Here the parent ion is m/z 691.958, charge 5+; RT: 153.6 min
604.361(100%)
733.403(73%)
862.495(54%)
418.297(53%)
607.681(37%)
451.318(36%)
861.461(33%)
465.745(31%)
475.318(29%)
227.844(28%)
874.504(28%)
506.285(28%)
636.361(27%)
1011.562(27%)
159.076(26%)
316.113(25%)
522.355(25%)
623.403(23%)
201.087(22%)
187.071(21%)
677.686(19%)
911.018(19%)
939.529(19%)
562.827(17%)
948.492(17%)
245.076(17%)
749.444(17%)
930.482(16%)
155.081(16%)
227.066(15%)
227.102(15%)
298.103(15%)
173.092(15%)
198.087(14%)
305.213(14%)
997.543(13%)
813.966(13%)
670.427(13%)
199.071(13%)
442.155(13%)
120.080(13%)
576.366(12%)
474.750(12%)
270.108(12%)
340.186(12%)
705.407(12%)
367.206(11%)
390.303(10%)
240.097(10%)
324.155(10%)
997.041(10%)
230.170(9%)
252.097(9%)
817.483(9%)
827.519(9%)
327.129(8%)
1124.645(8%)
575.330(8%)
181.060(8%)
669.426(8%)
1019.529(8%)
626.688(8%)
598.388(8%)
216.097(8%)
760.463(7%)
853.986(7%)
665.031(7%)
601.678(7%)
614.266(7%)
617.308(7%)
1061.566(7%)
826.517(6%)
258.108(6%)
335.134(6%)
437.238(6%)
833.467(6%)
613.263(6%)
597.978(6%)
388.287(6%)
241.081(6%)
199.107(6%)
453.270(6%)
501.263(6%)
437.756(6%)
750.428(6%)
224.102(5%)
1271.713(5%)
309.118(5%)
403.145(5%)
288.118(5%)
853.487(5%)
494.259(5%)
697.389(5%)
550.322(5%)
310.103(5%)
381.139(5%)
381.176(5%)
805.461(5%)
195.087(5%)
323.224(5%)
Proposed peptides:
1. [TMTpro]-IGEEQSAEDAEDGPPELLFIHGGHTAK[TMTpro] | 99%
Modifications: a TMTpro tag on the N-terminus and a TMTpro tag on K27
Chemical formula: C139[13C]14H237N35[15N]4O51
Explained intensity: 79%
Backbone bonds with an ion: 23 of 26
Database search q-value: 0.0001
Protein's organism: Homo sapiens
Precursor neutral mass: 3454.754 Da
Explained peaks: [(120.08, "imm(F)"), (155.08, "int. GP"), (159.08, "int. SA"), (173.09, "int. TA"), (187.07, "int. GE"), (195.09, "int. HG"), (198.09, "int. QS-H2O"), (199.11, "int. PE-CO"), (201.09, "int. AE"), (216.10, "int. QS"), (227.07, "int. ED-H2O"), (227.10, "int. PE"), (240.10, "int. EQ-H2O"), (245.08, "int. ED"), (258.11, "int. EQ"), (270.11, "int. DGP"), (288.12, "int. SAE"), (298.10, "int. GEE-H2O"), (305.21, "tag ion"), (316.11, "int. GEE"), (324.16, "int. PPE"), (340.19, "int. PEL"), (381.18, "int. GPPE"), (390.30, "a1"), (403.15, "int. SAED"), (418.30, "b1"), (437.24, "int. PPEL"), (437.76, "y6++"), (451.32, "y1"), (453.27, "int. PELL"), (475.32, "b2"), (506.29, "y7++"), (522.36, "y2"), (550.32, "int. PPELL"), (562.83, "y8++"), (575.33, "y13+++"), (576.37, "a3"), (604.36, "b3"), (607.68, "y14+++"), (623.40, "y3"), (626.69, "y15+++"), (636.36, "y9++"), (665.03, "y16+++"), (697.39, "int. PPELLF"), (705.41, "a4"), (733.40, "b4"), (749.44, "y11++"), (760.46, "y4"), (813.97, "y12++"), (817.48, "y5"), (833.47, "a5"), (853.49, "y13-H2O++"), (853.99, "y13-NH3++"), (861.46, "b5"), (862.50, "y13++"), (874.50, "y6"), (911.02, "y14++"), (930.48, "b6-H2O"), (939.53, "y15++"), (948.49, "b6"), (997.04, "y16++"), (997.54, "y16++ isotope"), (1011.56, "y7"), (1019.53, "b7"), (1061.57, "y17++"), (1124.65, "y8"), (1271.71, "y9")]

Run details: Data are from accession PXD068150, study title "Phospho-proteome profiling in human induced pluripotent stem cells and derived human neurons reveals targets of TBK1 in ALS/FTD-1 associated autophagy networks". Sample organism: Homo sapiens. Experimental condition: method: TMTpro 18-plex, Orbitrap HCD MS2. Enzyme used for proteolysis: trypsin. Peptides were fragmented with HCD.